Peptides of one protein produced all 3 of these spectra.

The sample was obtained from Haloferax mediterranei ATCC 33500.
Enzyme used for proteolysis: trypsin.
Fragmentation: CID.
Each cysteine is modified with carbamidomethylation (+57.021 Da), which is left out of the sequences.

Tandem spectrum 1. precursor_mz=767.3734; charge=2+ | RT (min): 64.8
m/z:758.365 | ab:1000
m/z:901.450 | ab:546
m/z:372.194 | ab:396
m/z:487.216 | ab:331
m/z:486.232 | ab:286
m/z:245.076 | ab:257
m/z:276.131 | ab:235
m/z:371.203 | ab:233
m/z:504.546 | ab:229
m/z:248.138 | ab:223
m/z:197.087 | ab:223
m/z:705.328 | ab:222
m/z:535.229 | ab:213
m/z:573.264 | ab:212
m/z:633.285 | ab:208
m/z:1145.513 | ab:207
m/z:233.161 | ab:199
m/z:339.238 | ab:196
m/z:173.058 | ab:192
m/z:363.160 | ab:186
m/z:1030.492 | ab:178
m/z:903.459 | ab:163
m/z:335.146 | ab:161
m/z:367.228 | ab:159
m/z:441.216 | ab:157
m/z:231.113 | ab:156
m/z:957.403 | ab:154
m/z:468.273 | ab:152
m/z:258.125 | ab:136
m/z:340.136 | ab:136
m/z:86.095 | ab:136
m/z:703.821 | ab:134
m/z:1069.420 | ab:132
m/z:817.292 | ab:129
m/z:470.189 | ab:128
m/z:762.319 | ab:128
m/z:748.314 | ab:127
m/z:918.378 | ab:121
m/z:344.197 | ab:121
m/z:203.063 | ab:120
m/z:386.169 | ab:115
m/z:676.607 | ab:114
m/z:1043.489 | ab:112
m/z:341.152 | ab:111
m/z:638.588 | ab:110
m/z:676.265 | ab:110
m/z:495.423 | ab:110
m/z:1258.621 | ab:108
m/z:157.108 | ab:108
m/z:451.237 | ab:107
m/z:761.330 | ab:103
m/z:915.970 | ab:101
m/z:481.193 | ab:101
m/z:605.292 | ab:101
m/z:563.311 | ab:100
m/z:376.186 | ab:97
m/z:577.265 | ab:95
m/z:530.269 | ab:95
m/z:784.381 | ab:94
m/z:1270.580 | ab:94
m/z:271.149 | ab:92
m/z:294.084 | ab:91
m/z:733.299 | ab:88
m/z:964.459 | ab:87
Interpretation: QFLDEPVGIAECR (0.99)
Assignments: immonium L/I = 86.095, y1-H2O = 157.108, int(DE) = 245.076, a2 = 248.138, b2-H2O = 258.125, b2 = 276.131, y2 = 335.146, b3-H2O = 371.203, b3-NH3 = 372.194, int(FLD) = 376.186, y8^2 = 451.237, b4-H2O = 486.232, b4-NH3 = 487.216, y4 = 535.229, y10^2 = 573.264, a5 = 605.292, b5 = 633.285, y6 = 705.328, prec-H2O^2 = 758.365, y8 = 901.450, y9 = 1030.492, y10 = 1145.513, y11 = 1258.621

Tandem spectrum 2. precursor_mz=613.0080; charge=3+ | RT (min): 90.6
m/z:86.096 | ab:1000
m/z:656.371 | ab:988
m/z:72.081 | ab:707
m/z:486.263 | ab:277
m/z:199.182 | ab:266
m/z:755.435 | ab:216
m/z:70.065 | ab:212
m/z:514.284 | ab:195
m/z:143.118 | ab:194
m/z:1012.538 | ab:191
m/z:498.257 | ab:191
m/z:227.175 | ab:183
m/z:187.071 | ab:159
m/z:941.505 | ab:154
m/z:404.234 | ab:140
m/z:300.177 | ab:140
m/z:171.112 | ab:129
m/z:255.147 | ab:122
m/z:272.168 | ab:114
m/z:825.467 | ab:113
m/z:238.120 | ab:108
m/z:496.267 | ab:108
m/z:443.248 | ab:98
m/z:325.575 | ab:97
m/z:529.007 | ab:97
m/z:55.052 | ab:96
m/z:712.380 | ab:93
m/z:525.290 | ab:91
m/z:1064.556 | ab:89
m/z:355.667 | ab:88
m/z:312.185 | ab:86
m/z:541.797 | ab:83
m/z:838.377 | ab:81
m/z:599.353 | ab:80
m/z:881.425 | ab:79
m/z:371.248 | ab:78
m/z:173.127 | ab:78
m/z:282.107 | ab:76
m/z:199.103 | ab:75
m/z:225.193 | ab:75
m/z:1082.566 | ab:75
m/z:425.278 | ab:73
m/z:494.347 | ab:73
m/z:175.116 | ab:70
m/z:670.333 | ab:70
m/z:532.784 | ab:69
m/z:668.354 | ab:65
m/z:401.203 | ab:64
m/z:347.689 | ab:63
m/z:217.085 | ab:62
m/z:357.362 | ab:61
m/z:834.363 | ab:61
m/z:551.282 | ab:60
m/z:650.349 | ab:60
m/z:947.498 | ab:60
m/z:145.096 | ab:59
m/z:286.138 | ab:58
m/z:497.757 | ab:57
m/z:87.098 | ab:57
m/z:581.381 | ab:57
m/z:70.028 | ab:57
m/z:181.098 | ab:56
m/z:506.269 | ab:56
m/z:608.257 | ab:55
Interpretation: LLDTAPTLADAVGLDVPR (0.99)
Assignments: immonium P = 70.065, immonium V = 72.081, immonium L/I = 86.096, int(AV-CO) = 143.118, int(AV) = 171.112, y1 = 175.116, int(AD) = 187.071, a2 = 199.182, b2 = 227.175, y2-NH3 = 255.147, y2 = 272.168, int(DAV) = 286.138, y5^2 = 300.177, int(LDTA) = 401.203, b4 = 443.248, y4 = 486.263, b5-H2O = 496.267, y10-NH3^2 = 498.257, b5 = 514.284, y5 = 599.353, y6 = 656.371, b7 = 712.380, y7 = 755.435, b8 = 825.467, y9 = 941.505, y10 = 1012.538, b11-H2O = 1064.556, b11 = 1082.566

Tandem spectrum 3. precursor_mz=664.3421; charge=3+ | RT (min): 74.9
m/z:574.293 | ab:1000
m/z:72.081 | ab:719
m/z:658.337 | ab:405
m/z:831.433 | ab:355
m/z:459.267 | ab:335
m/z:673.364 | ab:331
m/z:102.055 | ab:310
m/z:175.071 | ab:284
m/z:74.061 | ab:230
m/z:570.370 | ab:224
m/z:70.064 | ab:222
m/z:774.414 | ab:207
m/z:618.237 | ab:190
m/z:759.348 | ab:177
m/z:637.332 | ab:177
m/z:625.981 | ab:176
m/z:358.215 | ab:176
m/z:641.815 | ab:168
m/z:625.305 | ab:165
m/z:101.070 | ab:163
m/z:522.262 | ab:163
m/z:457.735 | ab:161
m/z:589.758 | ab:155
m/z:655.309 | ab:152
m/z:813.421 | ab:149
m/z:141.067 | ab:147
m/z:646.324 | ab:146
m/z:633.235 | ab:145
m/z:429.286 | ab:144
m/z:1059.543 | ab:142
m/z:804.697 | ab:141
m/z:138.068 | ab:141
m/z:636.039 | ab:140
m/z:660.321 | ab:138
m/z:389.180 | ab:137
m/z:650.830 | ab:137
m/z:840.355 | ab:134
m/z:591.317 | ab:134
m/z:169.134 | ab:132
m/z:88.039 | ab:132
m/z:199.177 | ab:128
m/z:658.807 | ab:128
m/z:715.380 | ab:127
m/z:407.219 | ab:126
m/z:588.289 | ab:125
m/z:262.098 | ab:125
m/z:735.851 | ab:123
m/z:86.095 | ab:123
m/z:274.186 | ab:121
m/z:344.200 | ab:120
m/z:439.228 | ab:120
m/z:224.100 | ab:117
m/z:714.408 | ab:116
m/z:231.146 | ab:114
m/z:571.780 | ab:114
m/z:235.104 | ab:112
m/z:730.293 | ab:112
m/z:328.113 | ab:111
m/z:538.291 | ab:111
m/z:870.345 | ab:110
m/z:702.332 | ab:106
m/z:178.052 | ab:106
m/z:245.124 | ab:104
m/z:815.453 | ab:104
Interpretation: VPFLLSGTDETGTVDGQVR (0.99)
Assignments: immonium P = 70.064, immonium V = 72.081, immonium T = 74.061, immonium L/I = 86.095, immonium D = 88.039, immonium Q = 101.070, immonium E = 102.055, a2 = 169.134, y2 = 274.186, b3 = 344.200, int(PFL) = 358.215, y8-H2O^2 = 407.219, y9-H2O^2 = 457.735, y4 = 459.267, y10-H2O^2 = 522.262, b5 = 570.370, y5 = 574.293, prec-H2O^3 = 658.337, y13-H2O^2 = 658.807, y6 = 673.364, y14-H2O^2 = 702.332, b7 = 714.408, y15-NH3^2 = 759.348, y7 = 774.414, y8-H2O = 813.421, b8 = 815.453, y8 = 831.433, b10 = 1059.543

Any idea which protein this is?
Sulfatase-like protein (aslA, I3R4Y0).

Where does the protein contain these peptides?
QFLDEPVGIAECR (204-216), VPFLLSGTDETGTVDGQVR (299-317), LLDTAPTLADAVGLDVPR (318-335).

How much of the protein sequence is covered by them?
They account for 50 of the protein's 454 residues (11%).